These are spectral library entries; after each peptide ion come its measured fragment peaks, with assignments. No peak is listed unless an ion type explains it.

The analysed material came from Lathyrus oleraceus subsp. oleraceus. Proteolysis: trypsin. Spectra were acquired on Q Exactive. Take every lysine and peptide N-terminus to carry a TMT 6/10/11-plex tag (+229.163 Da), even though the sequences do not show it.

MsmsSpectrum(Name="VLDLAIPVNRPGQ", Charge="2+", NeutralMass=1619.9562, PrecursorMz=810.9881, mzs=[112.087,147.076,204.098,230.170,301.150,301.243,311.170,329.238,440.225,442.322,467.272,557.349,571.299,670.433,713.472,741.470,750.391,767.415,854.554,880.502,951.532,1064.620,1179.650,1292.738,1620.965], intensities=[7,6,6,100,15,29,7,33,5,9,8,67,7,29,7,55,5,28,17,8,9,37,10,18,21], ion=["R-17 immonium","y1","y2","intact tag","y3","a1","int. PVN","b1","y4-17","b2","int. PVNR","b3","y5","b4","a5","b5","y7-17","y7","b6","y8","y9","y10","y11","y12","precursor"])
Confidence in the match: 0.99

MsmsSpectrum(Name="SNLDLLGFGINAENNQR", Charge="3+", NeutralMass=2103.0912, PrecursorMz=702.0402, mzs=[120.081,143.118,158.092,171.113,175.119,177.102,186.087,205.097,228.134,230.170,262.119,285.155,289.207,303.177,315.129,317.201,400.193,403.250,417.220,431.245,514.236,516.335,531.264,544.329,641.344,659.356,660.305,731.342,744.445,772.440,828.360,845.386,857.527,885.523,942.546,958.469,1015.492,1061.619,1089.616,1146.638,1162.555,1202.561,1219.583], intensities=[31,6,4,2,7,6,2,5,2,13,3,2,1,2,2,4,3,2,2,11,4,6,10,9,1,100,8,10,5,43,7,23,2,11,22,4,11,2,2,3,1,2,6], ion=["F immonium","int. LG-28","y1-17","int. LG","y1","int. GF-28","int. NA","int. GF","int. NL","intact tag","int. GFG","int. GIN","a1","y2","int. NAE","b1","y3-17","a2","y3","b2","y4-17","a3","y4","b3","b4-18","b4","y5","y6","a5","b5","y7-17","y7","a6","b6","b7","y8","y9","a8","b8","b9","y10","y11-17","y11"])
Confidence in the match: 0.99

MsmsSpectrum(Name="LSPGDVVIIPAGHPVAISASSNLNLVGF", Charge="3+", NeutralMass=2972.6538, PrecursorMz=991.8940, mzs=[110.072,120.081,166.086,169.134,197.129,200.139,202.082,223.108,226.118,228.134,230.170,268.165,270.109,315.259,343.254,363.177,381.249,430.286,559.298,699.387,798.455,869.530,897.524,982.615,1003.579,1010.608,1123.693,1348.803,1457.867,1485.870,1582.917,1653.991,1681.986,1753.022,1838.121,1866.103,1935.128,1953.140,2093.198,2312.292], intensities=[16,4,3,4,6,9,4,4,4,11,13,12,4,5,11,15,5,21,8,70,80,6,100,3,3,60,47,9,8,3,3,6,17,24,3,15,9,5,5,3], ion=["H immonium","F immonium","y1","int. PV-28","int. PV","int. NL-28","int. SN","y2","int. PAG","int. NL","intact tag","int. PVA","int. PGD","a1","b1","int. PAGH","int. PVAI","b2","int. PAGHPV","b5","b6","a7","b7","a8","b19-18(2+)","b8","b9","b12","a13","b13","b14","a15","b15","b16","a17","b17","b18-18","b18","b20-18","b22"])
Confidence in the match: 0.99